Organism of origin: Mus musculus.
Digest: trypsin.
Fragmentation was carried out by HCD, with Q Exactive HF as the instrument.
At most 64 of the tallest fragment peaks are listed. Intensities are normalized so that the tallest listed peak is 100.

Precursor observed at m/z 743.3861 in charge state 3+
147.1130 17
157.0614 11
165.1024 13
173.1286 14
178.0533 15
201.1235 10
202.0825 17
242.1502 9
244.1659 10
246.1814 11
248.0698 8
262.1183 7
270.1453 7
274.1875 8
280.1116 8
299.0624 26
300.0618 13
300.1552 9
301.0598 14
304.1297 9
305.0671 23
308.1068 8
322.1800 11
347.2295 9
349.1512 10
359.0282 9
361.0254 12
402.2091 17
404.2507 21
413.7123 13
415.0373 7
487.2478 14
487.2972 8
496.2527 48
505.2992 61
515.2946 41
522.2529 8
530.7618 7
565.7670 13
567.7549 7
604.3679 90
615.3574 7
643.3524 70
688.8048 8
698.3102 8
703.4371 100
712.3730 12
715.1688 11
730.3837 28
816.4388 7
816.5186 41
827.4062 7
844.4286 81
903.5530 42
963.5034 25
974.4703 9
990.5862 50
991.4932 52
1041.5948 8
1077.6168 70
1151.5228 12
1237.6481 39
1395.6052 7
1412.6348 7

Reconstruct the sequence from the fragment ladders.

Precursor (3+) at m/z 743.3861: neutral mass 2227.136 Da.

y series, C-terminal residue first, counted from water plus a proton (19.018):
y1 147.1130: +128.0952 = K
y2 246.1814: +99.0684 = V
y3 347.2295: +101.0481 = T
y4 404.2507: +57.0212 = G
y5 505.2992: +101.0485 = T
y6 604.3679: +99.0687 = V
y7 703.4371: +99.0692 = V
y8 816.5186: +113.0815 = L/I
y9 903.5530: +87.0344 = S
y10 990.5862: +87.0332 = S
y11 1077.6168: +87.0306 = S
y12 1237.6481: +160.0313 = C(+57.02)
Interval from the last y ion to the full peptide (MH+): 990.50 = an unread stretch

We read the b series from the N-terminus, starting from a proton (1.007):
b 402.2091: +401.2018 = an unread stretch
b 515.2946: +113.0855 = L/I
b 643.3524: +128.0578 = Q
b 730.3837: +87.0313 = S
b 844.4286: +114.0449 = N
b 991.4932: +147.0646 = F
b 1151.5228: +160.0296 = C(+57.02)
b 1412.6348: +261.1120 = maybe F + N; order not shown

What the steps support is [401.2018 Da]LQSNFC[+57.0215]SSSLVVTGTVK; they leave the rest open. Leu and Ile weigh the same, so both are written L.

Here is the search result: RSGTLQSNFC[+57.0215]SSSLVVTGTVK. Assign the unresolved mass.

Gap 401.2018 -> RSGT (401.202)
Calculated mass 2227.127 Da; observed 2227.136 Da.

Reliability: very high
Peak identities: y(1) at 147.1130 | y(2) at 246.1814 | y(3) at 347.2295 | y(4) at 404.2507 | y(5) at 505.2992 | y(6) at 604.3679 | y(7) at 703.4371 | y(8) at 816.5186 | y(9) at 903.5530 | y(10) at 990.5862 | y(11) at 1077.6168 | y(12) at 1237.6481 | b(4) at 402.2091 | b(5) at 515.2946 | b(6) at 643.3524 | b(6)++ at 322.1800 | b(7) at 730.3837 | b(8) at 844.4286 | b(9) at 991.4932 | b(9)++ at 496.2527 | b(10) at 1151.5228 | b(13) at 1412.6348 | b(7)-H2O at 712.3730 | b(8)-NH3 at 827.4062 | b(8)-H2O++ at 413.7123 | b(9)-NH3 at 974.4703 | b(9)-H2O++ at 487.2478 | b(10)-NH3++ at 567.7549 | b(13)-NH3 at 1395.6052 | a(5) at 487.2972 | a(6) at 615.3574 | a(8) at 816.4388 | a(9) at 963.5034 | int SL-CO at 173.1286 | int SL at 201.1235 | int SN at 202.0825 | int LQ at 242.1502 | int C[+57.0215]S at 248.0698 | int NF at 262.1183 | int FC[+57.0215]-CO at 280.1116 | int FC[+57.0215] at 308.1068 | int SNF at 349.1512